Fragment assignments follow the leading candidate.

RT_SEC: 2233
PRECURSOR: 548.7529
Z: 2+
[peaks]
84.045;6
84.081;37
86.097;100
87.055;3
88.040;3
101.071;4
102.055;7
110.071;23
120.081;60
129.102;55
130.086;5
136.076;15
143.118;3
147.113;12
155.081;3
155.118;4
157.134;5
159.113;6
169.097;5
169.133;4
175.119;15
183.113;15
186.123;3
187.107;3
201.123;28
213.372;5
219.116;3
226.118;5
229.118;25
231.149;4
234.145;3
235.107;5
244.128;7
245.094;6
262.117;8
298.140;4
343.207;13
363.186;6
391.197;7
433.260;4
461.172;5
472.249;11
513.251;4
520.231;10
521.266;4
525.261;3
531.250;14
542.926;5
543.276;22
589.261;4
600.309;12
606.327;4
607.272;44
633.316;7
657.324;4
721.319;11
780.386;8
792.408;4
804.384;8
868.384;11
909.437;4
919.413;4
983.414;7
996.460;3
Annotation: 84.081 is immonium K-NH3 | 86.097 is immonium L/I | 87.055 is immonium N | 88.040 is immonium D | 120.081 is immonium F | 129.102 is y(1)-H2O | 130.086 is y(1)-NH3 | 147.113 is y(1) | 201.123 is a(2) | 229.118 is b(2) | 244.128 is y(2)-H2O | 245.094 is PM(+15.99) internal | 262.117 is FN internal | 363.186 is y(3) | 461.172 is PM(+15.99)TD internal | 543.276 is y(5)-CH4SO | 589.261 is y(5)-H2O | 607.272 is y(5) | 657.324 is y(6)-CH4SO | 721.319 is y(6) | 804.384 is y(7)-CH4SO | 868.384 is y(7) | 919.413 is y(8)-CH4SO | 983.414 is y(8)
Best candidate: LDFNPM(+15.99)TDK (very strong, 99%)
PTMs: oxidation on M6; Elemental formula: C47H73N11O17S; Calculated monoisotopic mass: 1095.4907 Da; Matched intensity: 64%; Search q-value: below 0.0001; Observed mass: 1095.491 Da; Order taken from the database: P5-M6, T7-D8

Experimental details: Source species: Maribacter sp. MAR_2009_72. Experimental condition: strain: MAR_2009_72 (DSM 29384); material: cells; medium: HaHa_100V with 0.3 g/L casamino acids; treatment: galactose; dose: 2 g/L; time: harvest at OD600 0.25. The proteins were cleaved with trypsin. Mass spectrometer Q Exactive HF, fragmentation HCD.